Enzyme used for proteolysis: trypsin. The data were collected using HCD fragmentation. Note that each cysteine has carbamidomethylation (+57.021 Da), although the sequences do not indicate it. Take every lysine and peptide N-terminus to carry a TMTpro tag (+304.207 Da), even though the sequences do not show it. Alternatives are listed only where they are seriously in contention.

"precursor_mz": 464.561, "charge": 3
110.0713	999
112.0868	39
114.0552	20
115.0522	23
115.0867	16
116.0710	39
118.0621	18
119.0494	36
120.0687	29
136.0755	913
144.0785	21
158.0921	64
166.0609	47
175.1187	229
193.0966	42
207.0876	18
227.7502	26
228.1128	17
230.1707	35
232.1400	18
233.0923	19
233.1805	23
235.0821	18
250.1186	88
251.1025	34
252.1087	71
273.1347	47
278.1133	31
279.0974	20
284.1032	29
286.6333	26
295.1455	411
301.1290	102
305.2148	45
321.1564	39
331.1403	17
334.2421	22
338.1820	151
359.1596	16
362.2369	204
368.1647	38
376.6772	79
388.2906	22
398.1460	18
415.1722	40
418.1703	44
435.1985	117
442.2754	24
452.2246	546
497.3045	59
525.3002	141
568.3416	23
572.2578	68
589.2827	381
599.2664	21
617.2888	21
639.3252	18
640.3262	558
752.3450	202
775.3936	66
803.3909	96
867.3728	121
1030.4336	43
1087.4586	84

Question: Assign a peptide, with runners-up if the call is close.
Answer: GYDYHNYR (prob. 0.99)

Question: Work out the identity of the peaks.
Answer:
110.0713 → immonium H
112.0868 → immonium R-NH3
136.0755 → immonium Y
158.0921 → y1-NH3
175.1187 → y1
250.1186 → int. NY-CO
251.1025 → int. YD-CO
252.1087 → int. HN
273.1347 → int. YH-CO
278.1133 → int. NY
279.0974 → int. YD
286.6333 → y4-NH3^2+
295.1455 → y4^2+
301.1290 → int. YH
305.2148 → whole tag
321.1564 → y2-NH3
334.2421 → a1
338.1820 → y2
362.2369 → b1
368.1647 → y5-NH3^2+
376.6772 → y5^2+
415.1722 → int. YHN
435.1985 → y3-NH3
452.2246 → y3
497.3045 → a2
525.3002 → b2
572.2578 → y4-NH3
589.2827 → y4
640.3262 → b3
752.3450 → y5
775.3936 → a4
803.3909 → b4
867.3728 → y6
1030.4336 → y7

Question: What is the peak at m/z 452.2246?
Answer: The peak at m/z 452.2246 is assigned to y3, which represents the last 3 residues (NYR), charge 1+.

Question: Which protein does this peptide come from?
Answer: Heterogeneous nuclear ribonucleoprotein Q (SYNCRIP, O60506), residues 471 to 478.

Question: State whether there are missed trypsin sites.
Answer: Missed sites: 0.

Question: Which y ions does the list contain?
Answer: y1, y2, y3, y4, y5, y6 and y7.